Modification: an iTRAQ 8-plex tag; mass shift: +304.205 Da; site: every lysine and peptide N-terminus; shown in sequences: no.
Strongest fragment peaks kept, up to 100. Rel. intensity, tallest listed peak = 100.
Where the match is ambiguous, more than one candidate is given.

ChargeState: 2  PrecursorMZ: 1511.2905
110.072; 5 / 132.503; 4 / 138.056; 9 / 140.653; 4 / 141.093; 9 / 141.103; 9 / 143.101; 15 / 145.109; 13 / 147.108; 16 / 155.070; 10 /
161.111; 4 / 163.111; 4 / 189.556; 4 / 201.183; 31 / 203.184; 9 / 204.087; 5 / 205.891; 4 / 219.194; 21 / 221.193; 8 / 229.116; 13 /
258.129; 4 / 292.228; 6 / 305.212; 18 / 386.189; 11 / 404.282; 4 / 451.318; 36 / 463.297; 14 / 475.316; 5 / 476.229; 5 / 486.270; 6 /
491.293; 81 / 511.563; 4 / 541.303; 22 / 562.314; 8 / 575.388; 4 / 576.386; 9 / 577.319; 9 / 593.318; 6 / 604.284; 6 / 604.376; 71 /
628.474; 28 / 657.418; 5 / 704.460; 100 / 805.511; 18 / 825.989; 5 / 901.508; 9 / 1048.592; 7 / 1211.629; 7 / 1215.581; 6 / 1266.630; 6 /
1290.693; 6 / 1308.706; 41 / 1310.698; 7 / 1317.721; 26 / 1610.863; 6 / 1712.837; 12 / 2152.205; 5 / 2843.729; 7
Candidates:
  WLPAEYEDGFSLPYGWTPGVK at M+1 (confidence 90%)
Matched intensity: 51%
Cleavages seen: 8 of 20
Stretches of unproven order: P3-E5, Y6-L12, P13-Y14, G15-W16, P18-V20
Fragment ions: 451.318 y1+; 704.460 y4+; 805.511 y5+; 1048.592 y7+; 1308.706 y9+; 491.293 b1+; 604.376 b2+; 901.508 b5+; 1712.837 b12+; 1290.693 y9-H2O+; 463.297 a1+; 576.386 a2+; 305.212 intact tag

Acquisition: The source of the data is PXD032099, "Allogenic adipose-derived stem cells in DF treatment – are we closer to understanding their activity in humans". Source organism: Homo sapiens. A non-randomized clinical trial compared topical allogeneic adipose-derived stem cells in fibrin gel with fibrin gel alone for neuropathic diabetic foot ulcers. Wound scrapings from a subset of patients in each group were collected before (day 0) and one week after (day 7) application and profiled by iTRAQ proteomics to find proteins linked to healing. Enzymatic digestion was performed using trypsin. Instrument = Q Exactive. The software merged each recognised isotope cluster into one peak at charge 1.